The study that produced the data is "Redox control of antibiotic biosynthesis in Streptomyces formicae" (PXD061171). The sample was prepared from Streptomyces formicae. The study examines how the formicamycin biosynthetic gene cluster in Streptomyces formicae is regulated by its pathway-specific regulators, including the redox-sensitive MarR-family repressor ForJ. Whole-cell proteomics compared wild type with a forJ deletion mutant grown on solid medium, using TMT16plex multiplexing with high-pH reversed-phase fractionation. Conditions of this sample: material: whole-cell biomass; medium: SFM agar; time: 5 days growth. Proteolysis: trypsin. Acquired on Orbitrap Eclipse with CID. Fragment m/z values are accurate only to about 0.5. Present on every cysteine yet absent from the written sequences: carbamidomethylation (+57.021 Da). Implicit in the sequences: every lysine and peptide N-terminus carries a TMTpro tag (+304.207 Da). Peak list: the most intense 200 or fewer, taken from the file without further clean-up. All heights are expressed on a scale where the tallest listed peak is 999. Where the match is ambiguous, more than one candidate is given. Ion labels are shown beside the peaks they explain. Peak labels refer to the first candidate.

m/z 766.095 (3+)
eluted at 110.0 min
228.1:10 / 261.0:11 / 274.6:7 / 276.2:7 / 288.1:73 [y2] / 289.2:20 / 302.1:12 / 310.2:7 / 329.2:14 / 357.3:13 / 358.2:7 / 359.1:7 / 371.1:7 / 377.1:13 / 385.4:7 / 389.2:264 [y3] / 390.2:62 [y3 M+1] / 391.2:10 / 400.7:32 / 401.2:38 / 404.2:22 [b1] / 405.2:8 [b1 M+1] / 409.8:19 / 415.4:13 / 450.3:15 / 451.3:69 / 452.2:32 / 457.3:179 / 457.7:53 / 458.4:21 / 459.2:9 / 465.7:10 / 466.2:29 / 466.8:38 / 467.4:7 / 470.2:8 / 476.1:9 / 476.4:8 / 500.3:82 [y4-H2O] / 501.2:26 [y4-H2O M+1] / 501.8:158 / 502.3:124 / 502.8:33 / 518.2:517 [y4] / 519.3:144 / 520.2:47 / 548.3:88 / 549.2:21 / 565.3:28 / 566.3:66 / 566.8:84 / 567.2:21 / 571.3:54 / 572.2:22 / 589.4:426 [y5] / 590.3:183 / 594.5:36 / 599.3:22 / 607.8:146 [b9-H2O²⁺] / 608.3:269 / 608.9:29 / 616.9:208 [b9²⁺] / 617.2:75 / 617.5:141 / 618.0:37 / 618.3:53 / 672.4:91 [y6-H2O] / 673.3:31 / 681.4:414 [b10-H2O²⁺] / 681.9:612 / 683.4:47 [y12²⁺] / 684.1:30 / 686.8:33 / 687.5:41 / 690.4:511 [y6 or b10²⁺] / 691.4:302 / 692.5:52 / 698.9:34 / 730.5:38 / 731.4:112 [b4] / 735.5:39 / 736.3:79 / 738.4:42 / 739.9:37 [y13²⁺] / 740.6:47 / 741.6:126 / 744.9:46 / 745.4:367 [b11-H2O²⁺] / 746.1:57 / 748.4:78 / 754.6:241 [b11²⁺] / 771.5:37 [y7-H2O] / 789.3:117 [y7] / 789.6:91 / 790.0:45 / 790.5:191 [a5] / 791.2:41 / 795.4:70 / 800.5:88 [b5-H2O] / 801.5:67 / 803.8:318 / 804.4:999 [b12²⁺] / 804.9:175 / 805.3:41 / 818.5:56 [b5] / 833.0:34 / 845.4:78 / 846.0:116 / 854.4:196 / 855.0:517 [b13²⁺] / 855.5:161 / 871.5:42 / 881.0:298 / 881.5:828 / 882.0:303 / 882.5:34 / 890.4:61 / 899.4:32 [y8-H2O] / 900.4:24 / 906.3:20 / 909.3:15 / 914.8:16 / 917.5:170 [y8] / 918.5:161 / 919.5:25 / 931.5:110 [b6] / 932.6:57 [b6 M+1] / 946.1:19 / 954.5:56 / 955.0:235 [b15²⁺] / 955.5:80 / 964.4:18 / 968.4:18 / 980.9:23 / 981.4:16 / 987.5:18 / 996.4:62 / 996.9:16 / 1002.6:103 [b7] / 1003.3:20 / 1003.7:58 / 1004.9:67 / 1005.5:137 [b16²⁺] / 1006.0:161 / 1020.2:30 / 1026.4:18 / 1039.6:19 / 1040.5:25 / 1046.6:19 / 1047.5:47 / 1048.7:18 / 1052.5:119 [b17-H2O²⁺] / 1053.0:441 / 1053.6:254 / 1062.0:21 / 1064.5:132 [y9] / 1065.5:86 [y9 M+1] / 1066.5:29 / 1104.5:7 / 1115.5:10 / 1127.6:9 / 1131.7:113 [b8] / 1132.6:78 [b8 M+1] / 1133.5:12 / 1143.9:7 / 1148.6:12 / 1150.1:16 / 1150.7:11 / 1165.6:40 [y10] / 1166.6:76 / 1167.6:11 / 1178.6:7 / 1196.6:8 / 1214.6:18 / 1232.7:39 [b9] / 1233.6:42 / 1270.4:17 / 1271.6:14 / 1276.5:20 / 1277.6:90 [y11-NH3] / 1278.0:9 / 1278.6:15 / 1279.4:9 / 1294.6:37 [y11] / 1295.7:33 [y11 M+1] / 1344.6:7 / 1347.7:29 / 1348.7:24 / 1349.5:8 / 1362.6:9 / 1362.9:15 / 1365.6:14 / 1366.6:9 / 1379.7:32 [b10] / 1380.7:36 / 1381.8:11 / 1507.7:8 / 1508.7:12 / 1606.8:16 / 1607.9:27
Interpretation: VDVLSLAETFQVTAETIR, probability 0.99
Modifications: only the fixed ones
Elemental formula: C96[13C]7H171N23[15N]2O33
Cleavages seen: 14 of 17
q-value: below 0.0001
Source protein: Lactose phosphotransferase system repressor (KY5_3406c, A0A291QAE9)
Protein's organism: Streptomyces formicae
Order taken from the database: D2-L4, I17-R18